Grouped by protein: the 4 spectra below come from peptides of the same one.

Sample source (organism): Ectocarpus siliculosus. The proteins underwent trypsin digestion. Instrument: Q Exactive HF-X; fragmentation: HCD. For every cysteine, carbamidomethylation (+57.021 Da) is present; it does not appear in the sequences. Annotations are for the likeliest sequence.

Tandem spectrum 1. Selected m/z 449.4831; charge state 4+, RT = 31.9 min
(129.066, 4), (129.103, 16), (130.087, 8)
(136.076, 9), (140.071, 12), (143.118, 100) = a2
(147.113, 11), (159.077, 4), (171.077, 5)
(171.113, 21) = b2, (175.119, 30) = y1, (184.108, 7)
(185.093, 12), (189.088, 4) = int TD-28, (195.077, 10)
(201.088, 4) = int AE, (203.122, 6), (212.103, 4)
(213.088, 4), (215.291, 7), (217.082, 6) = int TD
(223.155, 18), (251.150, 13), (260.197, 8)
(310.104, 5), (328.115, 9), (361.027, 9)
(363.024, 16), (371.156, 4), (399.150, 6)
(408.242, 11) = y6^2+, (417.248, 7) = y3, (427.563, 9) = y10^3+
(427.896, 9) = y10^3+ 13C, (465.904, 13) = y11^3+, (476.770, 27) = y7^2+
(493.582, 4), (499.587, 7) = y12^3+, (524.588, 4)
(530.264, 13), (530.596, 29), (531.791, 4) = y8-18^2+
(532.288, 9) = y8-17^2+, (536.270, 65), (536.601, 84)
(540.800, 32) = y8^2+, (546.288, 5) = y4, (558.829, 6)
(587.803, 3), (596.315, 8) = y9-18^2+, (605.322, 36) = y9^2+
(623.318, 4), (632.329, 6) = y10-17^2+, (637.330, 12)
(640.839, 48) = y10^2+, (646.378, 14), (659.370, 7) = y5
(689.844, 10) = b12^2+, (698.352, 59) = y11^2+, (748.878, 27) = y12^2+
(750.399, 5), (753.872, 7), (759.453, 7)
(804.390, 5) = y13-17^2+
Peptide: AVQTDAEQHRLELER - high, 99%

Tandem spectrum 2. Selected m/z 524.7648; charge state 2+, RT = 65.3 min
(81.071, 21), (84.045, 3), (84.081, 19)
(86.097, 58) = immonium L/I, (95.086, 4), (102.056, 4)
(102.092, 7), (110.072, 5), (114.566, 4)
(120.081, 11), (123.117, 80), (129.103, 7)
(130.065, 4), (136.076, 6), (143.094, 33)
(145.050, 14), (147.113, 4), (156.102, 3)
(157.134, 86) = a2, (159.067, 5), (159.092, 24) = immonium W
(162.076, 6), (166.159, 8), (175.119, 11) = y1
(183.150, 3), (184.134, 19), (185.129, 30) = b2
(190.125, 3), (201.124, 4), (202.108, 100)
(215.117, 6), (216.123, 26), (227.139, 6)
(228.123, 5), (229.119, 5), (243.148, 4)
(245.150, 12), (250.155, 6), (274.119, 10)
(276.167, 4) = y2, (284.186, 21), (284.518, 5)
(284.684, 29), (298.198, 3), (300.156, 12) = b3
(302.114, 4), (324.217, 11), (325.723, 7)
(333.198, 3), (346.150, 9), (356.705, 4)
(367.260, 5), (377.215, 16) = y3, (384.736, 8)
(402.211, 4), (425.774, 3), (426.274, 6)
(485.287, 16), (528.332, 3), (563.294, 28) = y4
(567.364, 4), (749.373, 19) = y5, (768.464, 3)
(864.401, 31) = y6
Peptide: ALDWWTTR - high, 99%

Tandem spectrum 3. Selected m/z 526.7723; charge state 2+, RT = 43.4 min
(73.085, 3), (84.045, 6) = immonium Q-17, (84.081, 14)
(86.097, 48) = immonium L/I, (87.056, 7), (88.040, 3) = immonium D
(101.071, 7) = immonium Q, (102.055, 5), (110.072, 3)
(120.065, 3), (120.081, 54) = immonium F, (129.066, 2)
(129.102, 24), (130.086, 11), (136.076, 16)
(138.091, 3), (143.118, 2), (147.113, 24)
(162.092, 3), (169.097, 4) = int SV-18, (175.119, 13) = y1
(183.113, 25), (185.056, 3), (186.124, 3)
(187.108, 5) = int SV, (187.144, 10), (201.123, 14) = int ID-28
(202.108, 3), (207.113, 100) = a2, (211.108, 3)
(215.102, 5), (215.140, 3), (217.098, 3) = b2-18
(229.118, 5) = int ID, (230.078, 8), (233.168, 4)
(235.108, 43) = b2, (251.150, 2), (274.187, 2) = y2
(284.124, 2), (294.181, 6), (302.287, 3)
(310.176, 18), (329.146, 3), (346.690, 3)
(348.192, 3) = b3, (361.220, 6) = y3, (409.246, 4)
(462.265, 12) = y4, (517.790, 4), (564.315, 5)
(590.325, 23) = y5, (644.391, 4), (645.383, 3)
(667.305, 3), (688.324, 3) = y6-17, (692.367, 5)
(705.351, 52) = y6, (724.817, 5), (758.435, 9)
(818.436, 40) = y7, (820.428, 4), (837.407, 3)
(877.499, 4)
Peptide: SFIDQTSVR - high, 99%

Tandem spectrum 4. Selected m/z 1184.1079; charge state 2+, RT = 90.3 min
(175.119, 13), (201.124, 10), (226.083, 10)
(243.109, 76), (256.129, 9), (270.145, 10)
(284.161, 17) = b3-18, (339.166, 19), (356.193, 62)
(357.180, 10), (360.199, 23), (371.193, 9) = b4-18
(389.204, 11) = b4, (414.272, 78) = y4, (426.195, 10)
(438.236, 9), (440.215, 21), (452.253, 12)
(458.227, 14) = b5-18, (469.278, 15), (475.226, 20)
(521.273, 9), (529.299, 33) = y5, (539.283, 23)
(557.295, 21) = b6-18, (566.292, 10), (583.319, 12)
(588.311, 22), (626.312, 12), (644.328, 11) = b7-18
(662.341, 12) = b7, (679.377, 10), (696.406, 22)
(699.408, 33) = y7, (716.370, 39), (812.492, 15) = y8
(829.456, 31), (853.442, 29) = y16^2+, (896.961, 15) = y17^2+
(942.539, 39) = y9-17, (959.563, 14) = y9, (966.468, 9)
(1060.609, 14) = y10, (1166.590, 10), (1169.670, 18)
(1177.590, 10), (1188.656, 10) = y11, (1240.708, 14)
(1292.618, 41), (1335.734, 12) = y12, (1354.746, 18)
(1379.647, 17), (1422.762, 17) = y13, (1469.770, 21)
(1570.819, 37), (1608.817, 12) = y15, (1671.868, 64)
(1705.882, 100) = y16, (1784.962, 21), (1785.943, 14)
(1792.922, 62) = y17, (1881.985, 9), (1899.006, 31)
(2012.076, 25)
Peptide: TSLSSVSPGESFQTFLGIDPAVK - high, 99%
Apparently also in the isolation window: NQILNLTTDNANILLQIDNAR (2+, m/z 1184.14): y1 175.12, b2 243.11, b3 356.19, y3 360.20, b4 469.28, y4 475.23, b5 583.32, y5 588.31, b6 696.41, y6 716.37, y7 829.46, y10 1169.67, y11 1240.71, y12 1354.75, y13 1469.77, y14 1570.82, y15 1671.87, y16 1784.96, y17 1899.01, y18 2012.08

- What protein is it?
  DUF4139 domain-containing protein (Esi_0069_0070, D8LRN7).

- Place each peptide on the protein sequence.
  SFIDQTSVR (67-75), ALDWWTTR (176-183), AVQTDAEQHRLELER (184-198), TSLSSVSPGESFQTFLGIDPAVK (472-494).

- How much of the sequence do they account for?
  55 out of 646 residues (9%).